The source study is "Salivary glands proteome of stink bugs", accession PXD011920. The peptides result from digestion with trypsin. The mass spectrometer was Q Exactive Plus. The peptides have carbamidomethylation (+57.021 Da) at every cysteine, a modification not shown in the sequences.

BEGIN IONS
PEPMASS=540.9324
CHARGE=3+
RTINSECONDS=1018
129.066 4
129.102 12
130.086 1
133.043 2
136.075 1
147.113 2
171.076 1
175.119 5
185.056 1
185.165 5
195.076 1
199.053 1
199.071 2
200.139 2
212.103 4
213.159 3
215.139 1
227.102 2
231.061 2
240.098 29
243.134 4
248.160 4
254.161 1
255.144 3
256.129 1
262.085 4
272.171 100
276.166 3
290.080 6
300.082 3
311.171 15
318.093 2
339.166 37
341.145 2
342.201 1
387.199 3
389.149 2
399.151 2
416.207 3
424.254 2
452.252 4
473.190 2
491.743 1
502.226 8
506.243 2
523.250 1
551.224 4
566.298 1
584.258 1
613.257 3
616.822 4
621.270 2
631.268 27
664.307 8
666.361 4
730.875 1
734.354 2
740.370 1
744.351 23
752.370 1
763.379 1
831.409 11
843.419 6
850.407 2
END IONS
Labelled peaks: 147.113 (y1+), 248.160 (y2+), 506.243 (y4+), 621.270 (y5+), 734.354 (y6+), 831.409 (y7+), 416.207 (y7++), 566.298 (y10++), 616.822 (y11++), 666.361 (y12++), 730.875 (y13++), 290.080 (b2+), 389.149 (b3+), 129.102 (y1-H2O+), 130.086 (y1-NH3+), 133.043 (a1+), 262.085 (a2+)
Shortlist:
1) CEVTTAKPLDEETK [fairly confident, 90%]
Modifications: only the fixed ones
Formula: C67H113N17O27S
Calculated monoisotopic mass: 1619.7713 Da
Precursor mass error: +2.5 ppm
Matched intensity: 15%
Backbone bonds with an ion: 10 of 13
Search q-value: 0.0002
Precursor neutral mass: 1619.775 Da